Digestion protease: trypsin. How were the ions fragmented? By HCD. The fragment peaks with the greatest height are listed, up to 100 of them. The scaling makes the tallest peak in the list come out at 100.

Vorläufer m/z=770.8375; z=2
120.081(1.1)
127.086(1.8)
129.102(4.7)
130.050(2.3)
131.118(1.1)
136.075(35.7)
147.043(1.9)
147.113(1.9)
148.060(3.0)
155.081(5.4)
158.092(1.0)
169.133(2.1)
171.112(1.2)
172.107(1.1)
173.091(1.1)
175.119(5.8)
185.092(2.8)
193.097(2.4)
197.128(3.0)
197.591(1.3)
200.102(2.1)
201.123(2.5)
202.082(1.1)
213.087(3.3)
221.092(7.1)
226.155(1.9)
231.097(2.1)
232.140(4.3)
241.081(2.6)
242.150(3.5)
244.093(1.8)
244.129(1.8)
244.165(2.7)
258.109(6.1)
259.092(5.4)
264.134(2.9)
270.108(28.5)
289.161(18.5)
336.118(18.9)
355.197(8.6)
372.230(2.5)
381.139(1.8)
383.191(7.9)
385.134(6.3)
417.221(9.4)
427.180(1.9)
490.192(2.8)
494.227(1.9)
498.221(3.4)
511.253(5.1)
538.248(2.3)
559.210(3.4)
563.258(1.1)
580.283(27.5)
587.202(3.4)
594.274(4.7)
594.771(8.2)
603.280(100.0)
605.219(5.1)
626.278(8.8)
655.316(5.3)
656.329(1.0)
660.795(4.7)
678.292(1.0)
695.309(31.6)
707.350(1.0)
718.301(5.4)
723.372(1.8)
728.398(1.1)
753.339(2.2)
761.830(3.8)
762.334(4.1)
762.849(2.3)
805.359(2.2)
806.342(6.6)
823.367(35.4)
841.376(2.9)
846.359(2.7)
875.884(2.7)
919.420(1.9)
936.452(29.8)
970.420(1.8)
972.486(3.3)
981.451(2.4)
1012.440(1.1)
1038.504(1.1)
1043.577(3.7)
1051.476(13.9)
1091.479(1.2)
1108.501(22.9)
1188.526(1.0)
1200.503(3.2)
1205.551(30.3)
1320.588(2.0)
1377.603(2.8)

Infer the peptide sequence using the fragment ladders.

The precursor appears at m/z 770.8375 with charge 2+; its neutral mass is 1539.660 Da.

The y ladder begins at 19.018 (water plus a proton) and is read from the C-terminus:
y1 175.119: +156.101 = R
y2 232.140: +57.021 = G
y3 289.161: +57.021 = G
y4 417.221: +128.060 = Q
y5 580.283: +163.062 = Y
y6 695.309: +115.026 = D
y7 823.367: +128.058 = Q
y8 936.452: +113.085 = L/I
y9 1051.476: +115.024 = D
y10 1108.501: +57.025 = G
y11 1205.551: +97.050 = P
y12 1320.588: +115.037 = D
y13 1377.603: +57.015 = G
Remaining mass between the last y ion and MH+: 163.06 = Y

b ladder (N-terminus first), start = proton (1.007):
b2 221.092: +220.085 = a gap consistent with G + Y
b3 336.118: +115.026 = D
b5 490.192: +154.074 = a gap consistent with G + P
b6 605.219: +115.027 = D
b7 718.301: +113.082 = L/I
b8 846.359: +128.058 = Q

The peptide in the match is YGDPGDLQDYQGGR, at 1539.659 Da by calculation. Note that the steps do not separate L from I.

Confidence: near certain, 99%
Annotated peaks: 175.119 = y1, 232.140 = y2, 289.161 = y3, 417.221 = y4, 580.283 = y5, 695.309 = y6, 823.367 = y7, 936.452 = y8, 1051.476 = y9, 1108.501 = y10, 1205.551 = y11, 603.280 = y11^2+, 1320.588 = y12, 660.795 = y12^2+, 1377.603 = y13, 221.092 = b2, 336.118 = b3, 490.192 = b5, 605.219 = b6, 718.301 = b7, 846.359 = b8, 158.092 = y1-17, 563.258 = y5-17, 805.359 = y7-18, 806.342 = y7-17, 919.420 = y8-17, 1091.479 = y10-17, 1188.526 = y11-17, 594.274 = y11-18^2+, 594.771 = y11-17^2+, 193.097 = a2, 761.830 = p-18^2+, 127.086 = internal-PG-28, 155.081 = internal-PG, 185.092 = internal-DP-28, 213.087 = internal-DP, 242.150 = internal-LQ, 244.093 = internal-QD, 270.108 = internal-GDP, 383.191 = internal-PGDL, 385.134 = internal-DPGD, 511.253 = internal-PGDLQ, 626.278 = internal-PGDLQD, 136.075 = Y immonium, 762.334 = p-18^2+ iso1